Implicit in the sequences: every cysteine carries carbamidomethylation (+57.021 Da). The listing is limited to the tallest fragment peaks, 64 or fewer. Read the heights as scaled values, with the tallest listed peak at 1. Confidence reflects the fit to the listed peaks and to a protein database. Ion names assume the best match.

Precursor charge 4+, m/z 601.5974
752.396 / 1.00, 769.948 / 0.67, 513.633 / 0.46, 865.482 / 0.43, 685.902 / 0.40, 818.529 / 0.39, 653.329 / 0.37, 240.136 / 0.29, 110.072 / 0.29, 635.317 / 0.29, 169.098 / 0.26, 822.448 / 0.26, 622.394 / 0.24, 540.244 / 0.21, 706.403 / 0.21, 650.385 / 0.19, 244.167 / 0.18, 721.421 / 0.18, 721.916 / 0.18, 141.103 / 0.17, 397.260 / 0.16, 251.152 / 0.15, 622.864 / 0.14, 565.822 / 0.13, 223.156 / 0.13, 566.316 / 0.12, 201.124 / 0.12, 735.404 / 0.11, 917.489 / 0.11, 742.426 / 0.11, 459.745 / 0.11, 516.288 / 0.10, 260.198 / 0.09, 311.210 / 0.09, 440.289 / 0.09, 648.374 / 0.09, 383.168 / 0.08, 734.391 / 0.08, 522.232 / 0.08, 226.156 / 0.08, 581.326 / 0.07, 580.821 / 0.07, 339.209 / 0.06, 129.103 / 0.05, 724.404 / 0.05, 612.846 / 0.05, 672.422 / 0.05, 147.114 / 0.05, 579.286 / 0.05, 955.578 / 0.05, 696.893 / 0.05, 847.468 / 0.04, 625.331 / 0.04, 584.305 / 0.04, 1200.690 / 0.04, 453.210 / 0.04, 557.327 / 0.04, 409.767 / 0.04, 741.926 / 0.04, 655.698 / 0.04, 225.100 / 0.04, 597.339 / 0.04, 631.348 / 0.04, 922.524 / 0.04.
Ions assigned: y1+ +K 147.114, y2+ +I 260.198, y3+ +H 397.260, y7+ 818.529, y7++ 409.767, y10++ +SAH 557.327, y11+ +S 1200.690, y12++ +V 650.385, y13++ +A 685.902, y14++ +A 721.421, y15++ +P 769.948, y15+++ 513.633, b4+ 453.210, b5+ +S 540.244, b6+ +I 653.329, b7+ +V 752.396, b8+ +L 865.482, y1-H2O+ 129.103, b5-H2O+ 522.232, b6-H2O+ 635.317, b7-H2O+ 734.391, b8-H2O+ 847.468, a2+ 201.124, a6+ 625.331, a7+ 724.404, precursor-NH3++++ 597.339, internal PA-CO 141.103, internal PA 169.098, internal HI-CO 223.156, internal SH 225.100, internal PK 226.156, internal PAA 240.136, internal HI 251.152, internal SSAH 383.168, internal PVPKHI 672.422, H immonium 110.072, y14++ isotope 721.916
Proposed sequence: DISHSIVLPAAVSSAHPVPKHIK - near certain, 99%
Modified residues: none | Mass error: +7.1 ppm | Share of listed intensity explained: 73%

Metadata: organism=Homo sapiens. Protease: trypsin. The fragments were produced by HCD.